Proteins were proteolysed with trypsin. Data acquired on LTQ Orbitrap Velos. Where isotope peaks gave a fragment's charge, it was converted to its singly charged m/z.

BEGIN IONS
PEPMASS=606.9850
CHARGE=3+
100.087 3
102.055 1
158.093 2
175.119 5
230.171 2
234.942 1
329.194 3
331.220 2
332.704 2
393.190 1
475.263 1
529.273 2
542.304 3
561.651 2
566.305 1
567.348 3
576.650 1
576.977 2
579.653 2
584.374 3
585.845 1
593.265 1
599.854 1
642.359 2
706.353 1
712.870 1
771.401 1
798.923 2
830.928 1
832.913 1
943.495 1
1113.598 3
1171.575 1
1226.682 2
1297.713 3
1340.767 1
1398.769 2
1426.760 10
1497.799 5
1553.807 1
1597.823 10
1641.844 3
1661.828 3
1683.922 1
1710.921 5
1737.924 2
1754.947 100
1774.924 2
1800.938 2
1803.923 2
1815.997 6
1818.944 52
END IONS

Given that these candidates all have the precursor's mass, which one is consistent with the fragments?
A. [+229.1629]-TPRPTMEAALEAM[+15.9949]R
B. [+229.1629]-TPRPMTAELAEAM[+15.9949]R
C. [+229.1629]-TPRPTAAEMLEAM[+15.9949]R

Select B ([+229.1629]-TPRPMTAELAEAM[+15.9949]R).

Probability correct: 99%
Fragment assignments:
m/z 102.055: E immonium
m/z 158.093: y1-NH3
m/z 175.119: y1
m/z 230.171: cleaved tag
m/z 329.194: y3-CH4SO
m/z 331.220: b1
m/z 332.704: b4-NH3(2+)
m/z 393.190: y3
m/z 529.273: y5-CH4SO
m/z 567.348: b3-NH3
m/z 584.374: b3
m/z 593.265: y5
m/z 642.359: y6-CH4SO
m/z 706.353: y6
m/z 771.401: y7-CH4SO
m/z 1113.598: b8
m/z 1171.575: y11-CH4SO
m/z 1226.682: b9
m/z 1297.713: b10
m/z 1398.769: a11
m/z 1426.760: b11
m/z 1497.799: b12
m/z 1818.944: p